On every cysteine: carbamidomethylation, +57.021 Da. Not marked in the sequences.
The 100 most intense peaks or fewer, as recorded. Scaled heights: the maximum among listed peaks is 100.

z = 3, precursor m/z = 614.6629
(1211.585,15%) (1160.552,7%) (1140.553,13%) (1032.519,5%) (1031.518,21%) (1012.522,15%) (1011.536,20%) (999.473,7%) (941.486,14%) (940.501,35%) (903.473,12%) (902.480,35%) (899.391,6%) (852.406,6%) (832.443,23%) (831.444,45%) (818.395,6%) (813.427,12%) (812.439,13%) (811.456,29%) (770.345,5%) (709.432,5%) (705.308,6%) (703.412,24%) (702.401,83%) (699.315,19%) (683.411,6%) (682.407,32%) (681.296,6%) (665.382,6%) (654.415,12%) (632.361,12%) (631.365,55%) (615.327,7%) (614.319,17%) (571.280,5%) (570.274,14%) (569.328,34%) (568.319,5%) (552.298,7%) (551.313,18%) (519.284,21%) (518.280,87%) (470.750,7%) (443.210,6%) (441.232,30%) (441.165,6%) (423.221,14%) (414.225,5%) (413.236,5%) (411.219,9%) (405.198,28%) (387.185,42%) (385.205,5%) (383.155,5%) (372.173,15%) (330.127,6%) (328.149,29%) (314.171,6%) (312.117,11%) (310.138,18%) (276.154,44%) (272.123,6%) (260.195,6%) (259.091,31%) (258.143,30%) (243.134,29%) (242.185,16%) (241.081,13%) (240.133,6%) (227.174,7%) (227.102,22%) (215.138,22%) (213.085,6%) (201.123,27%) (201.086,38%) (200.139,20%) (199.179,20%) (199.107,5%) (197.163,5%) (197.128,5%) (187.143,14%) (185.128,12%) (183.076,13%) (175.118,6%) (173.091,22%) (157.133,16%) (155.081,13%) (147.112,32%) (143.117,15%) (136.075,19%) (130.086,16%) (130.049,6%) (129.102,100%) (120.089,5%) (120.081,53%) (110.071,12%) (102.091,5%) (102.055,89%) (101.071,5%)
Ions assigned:
102.055: E immonium
129.102: y1-18
130.086: y1-17
147.112: y1
157.133: int(AI-28)
173.091: int(EA-28)
183.076: int(EA-18)
185.128: int(AI)
187.143: int(TI-28)
197.128: int(TI-18)
199.107: int(PE-28)
199.179: int(IL-28)
201.086: int(EA)
215.138: int(TI)
227.102: int(PE)
227.174: int(IL)
241.081: int(EE-18)
242.185: b2
243.134: int(IE)
258.143: y2-18
259.091: int(EE)
272.123: int(AEA)
276.154: y2
310.138: int(PET-18)
312.117: int(EEA-18)
314.171: int(EAI)
328.149: int(PET)
330.127: int(EEA)
372.173: int(IEE)
385.205: int(AEAI)
387.185: y3-18
405.198: y3
441.232: int(LPET)
443.210: int(IEEA)
470.750: b8^2+
518.280: y4
519.284: y4 iso1
551.313: b5-18
552.298: b5-17
569.328: b5
570.274: int(PETIE)
571.280: int(PETIE) iso1
631.365: y5
654.415: a6
665.382: b6-17
682.407: b6
683.411: b6 iso1
699.315: int(PETIEE)
702.401: y6
811.456: b7
813.427: y7-18
831.444: y7
832.443: y7 iso1
902.480: y8
940.501: b8
1011.536: b9
1031.518: y9
1032.519: y9 iso1
1160.552: y10
First choice: KLPETIEEAEAILEEK, probability 0.99
Modified residues: none
Elemental formula: C81H136N18O30
Bonds covered: 12 of 15
Source protein: C2H2-type zinc finger-containing protein (DDB_G0290029, Q54GN9)

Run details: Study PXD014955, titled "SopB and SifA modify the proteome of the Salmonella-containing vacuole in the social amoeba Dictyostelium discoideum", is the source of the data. The study's record names Dictyostelium discoideum and Salmonella enterica subsp. enterica serovar Typhimurium str. 14028S. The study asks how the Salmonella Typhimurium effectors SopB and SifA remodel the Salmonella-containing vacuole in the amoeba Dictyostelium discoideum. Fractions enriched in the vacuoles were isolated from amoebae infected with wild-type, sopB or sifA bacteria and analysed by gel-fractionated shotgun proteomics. Recorded for this sample: fraction: gel slice 6. Digestion: trypsin. The instrument was Q Exactive, and the fragmentation method was HCD.